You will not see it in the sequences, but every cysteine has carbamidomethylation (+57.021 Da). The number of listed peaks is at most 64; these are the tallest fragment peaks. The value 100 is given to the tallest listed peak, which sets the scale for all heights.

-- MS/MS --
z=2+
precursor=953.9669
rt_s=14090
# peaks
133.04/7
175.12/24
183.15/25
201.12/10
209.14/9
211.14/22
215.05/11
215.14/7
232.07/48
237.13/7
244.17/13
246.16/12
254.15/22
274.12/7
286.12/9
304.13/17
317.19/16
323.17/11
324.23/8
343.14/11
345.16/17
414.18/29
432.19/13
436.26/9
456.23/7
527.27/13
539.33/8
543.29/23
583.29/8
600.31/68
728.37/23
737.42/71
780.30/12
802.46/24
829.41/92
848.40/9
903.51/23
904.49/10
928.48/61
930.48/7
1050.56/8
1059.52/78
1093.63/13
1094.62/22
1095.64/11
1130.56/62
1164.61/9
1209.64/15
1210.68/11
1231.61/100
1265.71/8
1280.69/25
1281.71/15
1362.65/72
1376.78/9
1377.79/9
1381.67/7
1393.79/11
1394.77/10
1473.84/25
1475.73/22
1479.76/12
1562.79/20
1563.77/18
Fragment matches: y1 = 175.12; y2 = 246.16; y3 = 317.19; y5 = 543.29; y6 = 600.31; y7 = 728.37; y8 = 829.41; y9 = 928.48; y10 = 1059.52; y11 = 1130.56; y12 = 1231.61; y13 = 1362.65; y14 = 1475.73; b2 = 232.07; b3 = 345.16; b4 = 432.19; b8 = 848.40; y6-NH3 = 583.29; y9-NH3(2+) = 456.23; b4-H2O = 414.18; b5-H2O = 527.27; internal-LS = 201.12; internal-CL = 274.12; internal-MTA-H2O = 286.12; internal-MTA = 304.13; Imm-C(cam) = 133.04
Putative IDs:
1) ACLSLMTAMVTQGPEAAR, confident, 99%
Mass error: +4.3 ppm
Cleavages seen: 15 of 17
Protein's organism: Homo sapiens
Neutral mass: 1905.919 Da
Order not shown by the fragments: A1-C2, P14-E15

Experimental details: Species sampled: Homo sapiens. Experimental condition: strain: LoVo. Proteins were proteolysed with trypsin. Fragmentation by HCD.